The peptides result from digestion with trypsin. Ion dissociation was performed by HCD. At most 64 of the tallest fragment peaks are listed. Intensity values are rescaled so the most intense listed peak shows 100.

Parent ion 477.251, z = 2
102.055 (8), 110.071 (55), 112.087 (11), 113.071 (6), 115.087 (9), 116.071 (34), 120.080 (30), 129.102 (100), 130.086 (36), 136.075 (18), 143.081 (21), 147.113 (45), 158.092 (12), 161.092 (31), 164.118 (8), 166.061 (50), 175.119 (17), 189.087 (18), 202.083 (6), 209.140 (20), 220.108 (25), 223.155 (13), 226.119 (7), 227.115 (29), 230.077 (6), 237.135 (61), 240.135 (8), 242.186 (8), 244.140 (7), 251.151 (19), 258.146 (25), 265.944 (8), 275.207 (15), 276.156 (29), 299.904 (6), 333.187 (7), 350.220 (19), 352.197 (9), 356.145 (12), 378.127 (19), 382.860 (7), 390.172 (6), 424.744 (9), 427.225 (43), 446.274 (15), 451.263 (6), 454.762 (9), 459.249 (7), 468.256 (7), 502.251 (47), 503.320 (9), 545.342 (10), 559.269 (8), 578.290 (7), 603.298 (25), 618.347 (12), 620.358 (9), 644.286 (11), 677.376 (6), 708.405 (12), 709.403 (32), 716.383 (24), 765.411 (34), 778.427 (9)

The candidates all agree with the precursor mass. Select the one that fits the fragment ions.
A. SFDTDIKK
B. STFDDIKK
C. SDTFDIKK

STFDDIKK (B).

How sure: 0.99
Matched peaks:
immonium F 120.080
y1-H2O 129.102
y1-NH3 130.086
y1 147.113
a2 161.092
b2 189.087
y2 275.207
y4 503.320
y5 618.347
y6 765.411
Probable second peptide in the scan: VHLTPEEK [z=2] - b2 237.135, y2 276.156, b3 350.220, b4 451.263, y4 502.251, y5 603.298, y6 716.383